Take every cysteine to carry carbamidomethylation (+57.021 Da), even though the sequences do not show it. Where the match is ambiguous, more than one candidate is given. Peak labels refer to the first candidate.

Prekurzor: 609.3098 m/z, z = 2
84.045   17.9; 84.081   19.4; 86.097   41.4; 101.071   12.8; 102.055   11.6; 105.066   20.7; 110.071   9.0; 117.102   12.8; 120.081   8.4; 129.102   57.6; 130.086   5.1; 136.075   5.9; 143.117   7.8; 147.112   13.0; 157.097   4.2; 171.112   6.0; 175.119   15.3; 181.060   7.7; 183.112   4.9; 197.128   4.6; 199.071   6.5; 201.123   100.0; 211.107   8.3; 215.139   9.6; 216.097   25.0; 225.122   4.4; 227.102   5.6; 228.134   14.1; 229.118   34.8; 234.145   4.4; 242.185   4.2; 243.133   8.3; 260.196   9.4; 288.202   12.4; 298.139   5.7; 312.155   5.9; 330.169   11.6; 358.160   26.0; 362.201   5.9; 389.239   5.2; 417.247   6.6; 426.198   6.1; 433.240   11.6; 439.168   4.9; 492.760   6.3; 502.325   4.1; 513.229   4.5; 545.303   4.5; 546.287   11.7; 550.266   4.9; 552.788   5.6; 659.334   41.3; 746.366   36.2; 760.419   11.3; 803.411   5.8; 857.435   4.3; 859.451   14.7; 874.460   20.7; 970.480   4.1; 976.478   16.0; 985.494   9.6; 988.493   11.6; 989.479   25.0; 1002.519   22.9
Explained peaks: {"84.045": "imm(E-H2O)", "86.097": "imm(L/I)", "101.071": "imm(Q)", "102.055": "imm(E)", "175.119": "y1", "199.071": "b2-NH3", "216.097": "b2", "288.202": "y2", "417.247": "y3", "492.760": "y8-H2O++", "546.287": "y4", "760.419": "y6", "857.435": "y7-NH3", "874.460": "y7", "985.494": "y8-NH3", "1002.519": "y8"}
Suggested sequence: SQQNTLEELR, high, 99%
PTMs: none; Formula: C49H84N16O20; Monoisotopic mass: 1216.6048 Da; Share of listed intensity explained: 27%; Cleavages seen: 7 of 9; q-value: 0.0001; Protein match: G protein-regulated inducer of neurite outgrowth 3 (Gprin3, Q8BWS5); Residues: 577-586; Organism: Mus musculus; Stretches of unproven order: S1-Q2, T5-L6
Likely co-fragmented peptide: DIELSPEAQSK (2+), giving y1 147.112, b2 229.118, y2 234.145, b3 358.160, y3 362.201, y4 433.240, y6 659.334, y7 746.366, y8 859.451, y9 988.493

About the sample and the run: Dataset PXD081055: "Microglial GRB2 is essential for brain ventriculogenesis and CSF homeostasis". Sampled organism(s): Mus musculus. The sample: material: whole brain; genotype: wild type (Grb2 fl/fl control). Protease for the digest: trypsin. The spectra come from Q Exactive Plus, and fragmentation was by HCD.